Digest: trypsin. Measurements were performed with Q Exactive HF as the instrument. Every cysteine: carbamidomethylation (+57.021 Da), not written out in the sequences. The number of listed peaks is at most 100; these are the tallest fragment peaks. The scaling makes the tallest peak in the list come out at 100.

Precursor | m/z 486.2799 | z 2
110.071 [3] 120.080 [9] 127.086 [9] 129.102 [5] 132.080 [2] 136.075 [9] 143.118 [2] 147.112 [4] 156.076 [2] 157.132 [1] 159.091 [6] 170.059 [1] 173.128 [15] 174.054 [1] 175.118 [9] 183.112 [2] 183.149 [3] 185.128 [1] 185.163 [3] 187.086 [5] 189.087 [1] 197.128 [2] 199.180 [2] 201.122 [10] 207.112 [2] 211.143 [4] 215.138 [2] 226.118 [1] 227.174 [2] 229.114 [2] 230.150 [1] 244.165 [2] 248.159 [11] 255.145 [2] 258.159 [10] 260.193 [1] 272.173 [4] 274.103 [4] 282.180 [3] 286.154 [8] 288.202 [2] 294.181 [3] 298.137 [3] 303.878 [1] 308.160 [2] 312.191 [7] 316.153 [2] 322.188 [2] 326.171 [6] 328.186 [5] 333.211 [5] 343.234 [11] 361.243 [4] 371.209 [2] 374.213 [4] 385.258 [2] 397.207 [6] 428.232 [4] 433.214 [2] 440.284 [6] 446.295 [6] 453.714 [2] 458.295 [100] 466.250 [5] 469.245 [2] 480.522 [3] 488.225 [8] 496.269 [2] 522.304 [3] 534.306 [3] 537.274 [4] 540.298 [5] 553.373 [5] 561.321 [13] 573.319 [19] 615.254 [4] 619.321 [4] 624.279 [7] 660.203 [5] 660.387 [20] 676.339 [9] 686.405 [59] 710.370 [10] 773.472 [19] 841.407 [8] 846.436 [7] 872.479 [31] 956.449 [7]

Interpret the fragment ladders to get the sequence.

With a charge of 2+, the precursor at m/z 486.2799 amounts to 970.545 Da as a neutral molecule.

Take water plus a proton (19.018) as the start and read the y series from the C-terminus:
y1 147.112: +128.094 = K
y2 248.159: +101.047 = T
y3 361.243: +113.084 = L/I
y4 458.295: +97.052 = P
y5 573.319: +115.024 = D
y6 686.405: +113.086 = L/I
y7 872.479: +186.074 = W
The whole peptide (MH+) lies 99.07 above the last y ion, matching V

Matched peptide: VWLDPLTK. Calculated mass: 970.549 Da. The masses do not tell L from I, so that choice is not read from the ladders.

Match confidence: confident
Fragment ions:
129.102,y1-H2O+
147.112,y1+
159.091,imm(W)
183.149,int. PL-CO
197.128,int. LT-H2O
211.143,int. PL
215.138,int. LT
230.150,y2-H2O+
248.159,y2+
258.159,a2+
286.154,b2+
294.181,int. PLT-H2O
312.191,int. PLT
326.171,int. LDP
343.234,y3-H2O+
361.243,y3+
428.232,y7-NH3++
440.284,y4-H2O+
458.295,y4+
573.319,y5+
686.405,y6+
872.479,y7+